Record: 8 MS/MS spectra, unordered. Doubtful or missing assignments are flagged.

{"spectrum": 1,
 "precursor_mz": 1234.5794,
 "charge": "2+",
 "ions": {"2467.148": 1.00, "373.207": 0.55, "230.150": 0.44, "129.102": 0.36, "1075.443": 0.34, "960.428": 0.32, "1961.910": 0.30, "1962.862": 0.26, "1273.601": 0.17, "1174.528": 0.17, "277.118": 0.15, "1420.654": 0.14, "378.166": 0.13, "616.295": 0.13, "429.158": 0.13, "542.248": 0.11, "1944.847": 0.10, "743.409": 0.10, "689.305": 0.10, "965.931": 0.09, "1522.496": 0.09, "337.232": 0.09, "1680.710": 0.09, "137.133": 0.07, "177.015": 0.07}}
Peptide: FETKPDSELFVVDTAGDNEPEK with an M+1 precursor
Confidence in the match: strong
Next best: nothing close
Taxon: Trichoplusia ni
Neutral mass: 2467.144 Da (M+1 peak)
Residues whose order the peaks leave open: F1-E2, P5-L9, T14-D17, N18-E19, P20-K22
Fragment matches: {"y1-H2O": 129.102, "TK internal": 230.150, "b2": 277.118, "y3": 373.207, "b3": 378.166, "PDSEL internal": 542.248, "y5": 616.295, "y9": 960.428, "y10": 1075.443, "y11": 1174.528, "y12": 1273.601, "y13": 1420.654, "y18-NH3": 1944.847, "y18": 1961.910, "p": 2467.148}

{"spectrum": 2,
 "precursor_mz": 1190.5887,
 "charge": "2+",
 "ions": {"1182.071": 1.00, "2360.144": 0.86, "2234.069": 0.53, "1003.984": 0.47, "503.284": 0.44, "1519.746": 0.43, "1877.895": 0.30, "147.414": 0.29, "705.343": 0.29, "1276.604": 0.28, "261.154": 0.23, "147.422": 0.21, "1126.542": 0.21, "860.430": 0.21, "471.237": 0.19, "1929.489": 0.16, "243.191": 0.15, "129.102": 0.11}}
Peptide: REGAGPHNWGTLKDEIDELNK with an M+1 precursor
Confidence in the match: strong
Next best: nothing close
Taxon: Trichoplusia ni
Neutral mass: 2379.163 Da (M+1 peak)
Residues whose order the peaks leave open: R1-G5, P6-H7, N8-L12, K13-D14, E15-D17, E18-L19, N20-K21
Fragment matches: {"y1-H2O": 129.102, "y2": 261.154, "b5": 471.237, "y4": 503.284, "b7": 705.343, "y7": 860.430, "b12": 1276.604, "b14": 1519.746}

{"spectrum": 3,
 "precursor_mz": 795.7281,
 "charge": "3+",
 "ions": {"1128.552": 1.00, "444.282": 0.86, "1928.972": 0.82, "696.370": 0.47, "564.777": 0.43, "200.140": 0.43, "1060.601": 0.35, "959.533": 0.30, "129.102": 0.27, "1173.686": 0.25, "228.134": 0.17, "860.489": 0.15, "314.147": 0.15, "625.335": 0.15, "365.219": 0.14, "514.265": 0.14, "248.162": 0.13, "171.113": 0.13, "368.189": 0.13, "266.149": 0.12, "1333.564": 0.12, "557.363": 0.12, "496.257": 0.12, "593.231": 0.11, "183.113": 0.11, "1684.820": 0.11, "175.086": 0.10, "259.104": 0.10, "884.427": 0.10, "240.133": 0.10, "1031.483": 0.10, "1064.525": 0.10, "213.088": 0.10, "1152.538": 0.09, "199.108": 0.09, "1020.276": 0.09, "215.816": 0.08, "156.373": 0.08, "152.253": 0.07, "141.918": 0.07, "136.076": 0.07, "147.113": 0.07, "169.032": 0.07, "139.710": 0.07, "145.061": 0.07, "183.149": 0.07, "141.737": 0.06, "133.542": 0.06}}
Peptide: SGNPTPDENHYLTVTW[Oxidation]LPVTK
Confidence in the match: moderate
Next best: nothing close
Neutral mass: 2384.162 Da
Fragment matches: {"y1-H2O": 129.102, "Y immonium": 136.076, "b2": 145.061, "y1": 147.113, "y2": 248.162, "b3": 259.104, "y4": 444.282, "TW[Oxidation]LP internal": 514.265, "y5": 557.363, "PDENH internal": 593.231, "y7": 860.489, "y9": 1060.601, "y10": 1173.686, "y16": 1928.972}

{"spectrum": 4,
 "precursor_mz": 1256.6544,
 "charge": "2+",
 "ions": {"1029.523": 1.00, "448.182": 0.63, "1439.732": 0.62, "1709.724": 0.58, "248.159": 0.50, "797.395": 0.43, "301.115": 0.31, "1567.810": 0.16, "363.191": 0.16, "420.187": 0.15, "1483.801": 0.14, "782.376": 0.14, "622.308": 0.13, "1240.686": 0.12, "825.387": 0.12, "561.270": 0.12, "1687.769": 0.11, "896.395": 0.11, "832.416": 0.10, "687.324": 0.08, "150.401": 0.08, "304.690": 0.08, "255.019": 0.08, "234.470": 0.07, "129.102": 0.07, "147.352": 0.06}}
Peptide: DANFIVTAIKPAQNPPAAAASTN[Deamidated]TK
Confidence in the match: strong
Next best: nothing close
Taxon: Trichoplusia ni
Neutral mass: 2511.294 Da
Residues whose order the peaks leave open: D1-N3, V6-A8, P11-N14, P15-A19, A20-T22, T24-K25
Fragment matches: {"y1-H2O": 129.102, "y2": 248.159, "b3": 301.115, "y3": 363.191, "a4": 420.187, "b4": 448.182, "b5": 561.270, "y6": 622.308, "b8": 832.416, "y11": 1029.523, "y15": 1439.732, "b14": 1483.801, "y16": 1567.810}

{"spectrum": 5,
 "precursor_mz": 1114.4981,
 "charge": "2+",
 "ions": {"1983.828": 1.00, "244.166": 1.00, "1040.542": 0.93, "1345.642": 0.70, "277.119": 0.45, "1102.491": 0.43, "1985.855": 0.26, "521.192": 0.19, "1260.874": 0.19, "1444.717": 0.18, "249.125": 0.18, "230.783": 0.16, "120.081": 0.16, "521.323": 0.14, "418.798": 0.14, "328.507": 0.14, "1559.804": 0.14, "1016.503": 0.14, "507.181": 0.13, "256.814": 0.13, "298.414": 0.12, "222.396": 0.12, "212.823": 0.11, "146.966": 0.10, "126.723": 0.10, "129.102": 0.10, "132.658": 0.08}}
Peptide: FEEDFDVSSMPAELRDDPK with an M+1 precursor
Confidence in the match: strong
Next best: nothing close
Taxon: Trichoplusia ni
Neutral mass: 2226.982 Da (M+1 peak)
Residues whose order the peaks leave open: F1-E2, E3-D4, F5-D6, S8-M10, P11-D17, P18-K19
Fragment matches: {"F immonium": 120.081, "y1-H2O": 129.102, "y2": 244.166, "a2": 249.125, "b2": 277.119, "b4": 521.192, "y9": 1040.542, "y12": 1345.642, "y13": 1444.717, "b17": 1983.828}

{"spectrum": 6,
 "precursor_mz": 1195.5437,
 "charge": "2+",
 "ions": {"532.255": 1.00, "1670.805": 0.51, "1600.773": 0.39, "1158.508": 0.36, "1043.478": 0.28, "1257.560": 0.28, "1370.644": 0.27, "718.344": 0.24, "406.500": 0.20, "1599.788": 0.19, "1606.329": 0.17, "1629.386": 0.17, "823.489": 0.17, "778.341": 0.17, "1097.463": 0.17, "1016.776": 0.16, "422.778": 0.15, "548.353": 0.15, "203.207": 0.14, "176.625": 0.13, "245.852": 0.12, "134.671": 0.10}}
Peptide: SADGSDSVATQIVDSTHWPEMR with an M+1 precursor
Confidence in the match: strong
Next best: nothing close
Taxon: Trichoplusia ni
Neutral mass: 2389.073 Da (M+1 peak)
Residues whose order the peaks leave open: S1-V8, T10-Q11, S15-H17, P19-R22
Fragment matches: {"y4": 532.255, "y5": 718.344, "y8": 1043.478, "y9": 1158.508, "y10": 1257.560, "y11": 1370.644, "y13": 1599.788, "y14": 1670.805}

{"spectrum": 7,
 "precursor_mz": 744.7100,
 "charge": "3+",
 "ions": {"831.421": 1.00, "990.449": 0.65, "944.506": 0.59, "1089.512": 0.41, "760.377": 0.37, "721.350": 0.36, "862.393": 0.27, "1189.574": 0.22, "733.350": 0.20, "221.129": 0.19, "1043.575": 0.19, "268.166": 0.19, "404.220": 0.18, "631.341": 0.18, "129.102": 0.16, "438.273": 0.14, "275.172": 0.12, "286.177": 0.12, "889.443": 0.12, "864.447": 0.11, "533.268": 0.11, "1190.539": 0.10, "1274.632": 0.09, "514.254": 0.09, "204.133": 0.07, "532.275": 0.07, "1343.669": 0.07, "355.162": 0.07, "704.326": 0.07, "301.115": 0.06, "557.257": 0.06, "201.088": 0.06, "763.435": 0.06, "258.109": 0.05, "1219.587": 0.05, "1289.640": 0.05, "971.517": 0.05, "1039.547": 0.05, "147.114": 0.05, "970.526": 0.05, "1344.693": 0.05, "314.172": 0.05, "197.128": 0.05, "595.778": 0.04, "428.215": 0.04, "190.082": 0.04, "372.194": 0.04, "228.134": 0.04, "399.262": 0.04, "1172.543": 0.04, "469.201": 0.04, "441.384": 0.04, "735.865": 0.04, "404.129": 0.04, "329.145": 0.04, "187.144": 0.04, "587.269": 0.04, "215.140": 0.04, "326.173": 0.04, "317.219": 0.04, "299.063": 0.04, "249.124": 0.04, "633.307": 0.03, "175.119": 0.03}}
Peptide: TFKTENPAN[Deamidated]GQVIAEVQEAGK
Confidence in the match: strong
Next best: nothing close
Taxon: Trichoplusia ni
Neutral mass: 2231.108 Da
Residues whose order the peaks leave open: T1-F2, K3-N6, P7-A8, N9-Q11
Fragment matches: {"y1-H2O": 129.102, "y1": 147.114, "AE internal": 201.088, "y2": 204.133, "a2": 221.129, "QV internal": 228.134, "b2": 249.124, "QE internal": 258.109, "y3": 275.172, "N[Deamidated]GQ internal": 301.115, "IAE internal": 314.172, "QEA internal": 329.145, "y4": 404.220, "AEVQ internal": 428.215, "PAN[Deamidated]GQ internal": 469.201, "y5-H2O": 514.254, "y5": 532.275, "y6": 631.341, "b6-NH3": 704.326, "b6": 721.350, "y7": 760.377, "y8": 831.421, "b8": 889.443, "y9": 944.506, "y10": 1043.575, "b11-NH3": 1172.543, "y13": 1343.669}

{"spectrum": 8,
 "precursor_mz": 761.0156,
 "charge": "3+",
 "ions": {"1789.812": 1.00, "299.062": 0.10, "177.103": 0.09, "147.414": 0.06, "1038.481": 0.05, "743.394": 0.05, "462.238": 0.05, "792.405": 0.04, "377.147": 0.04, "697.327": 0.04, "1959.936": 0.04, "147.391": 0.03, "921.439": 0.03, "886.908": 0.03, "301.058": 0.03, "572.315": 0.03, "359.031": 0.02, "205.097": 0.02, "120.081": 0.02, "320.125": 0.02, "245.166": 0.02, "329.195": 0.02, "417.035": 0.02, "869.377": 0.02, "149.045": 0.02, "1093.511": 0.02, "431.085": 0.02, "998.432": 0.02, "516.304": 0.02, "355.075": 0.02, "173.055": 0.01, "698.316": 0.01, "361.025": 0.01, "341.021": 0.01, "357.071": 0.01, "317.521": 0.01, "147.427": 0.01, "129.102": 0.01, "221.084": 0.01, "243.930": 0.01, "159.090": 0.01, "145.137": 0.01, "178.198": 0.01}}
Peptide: GFDGIPGVRGDDGDEGYSGVPGR with an M+2 precursor
Confidence in the match: strong
Next best: nothing close
Taxon: Trichoplusia ni
Neutral mass: 2280.025 Da (M+2 peak)
Residues whose order the peaks leave open: G1-F2, P6-D14, G16-Y17, S18-V20, P21-R23
Fragment matches: {"F immonium": 120.081, "DG internal": 173.055, "a2": 177.103, "b2": 205.097, "b3": 320.125, "y3": 329.195, "b4": 377.147, "y6": 572.315, "y8": 792.405, "y18-NH3++": 886.908, "y9": 921.439, "y18": 1789.812, "y20": 1959.936}

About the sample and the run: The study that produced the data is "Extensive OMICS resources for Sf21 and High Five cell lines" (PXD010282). Species listed for the study: Spodoptera frugiperda and Trichoplusia ni. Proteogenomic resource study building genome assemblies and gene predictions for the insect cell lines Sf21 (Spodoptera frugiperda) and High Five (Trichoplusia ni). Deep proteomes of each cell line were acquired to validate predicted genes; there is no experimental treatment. Proteolysis: trypsin. Fragments with a clear isotope pattern were recalculated as singly charged ions.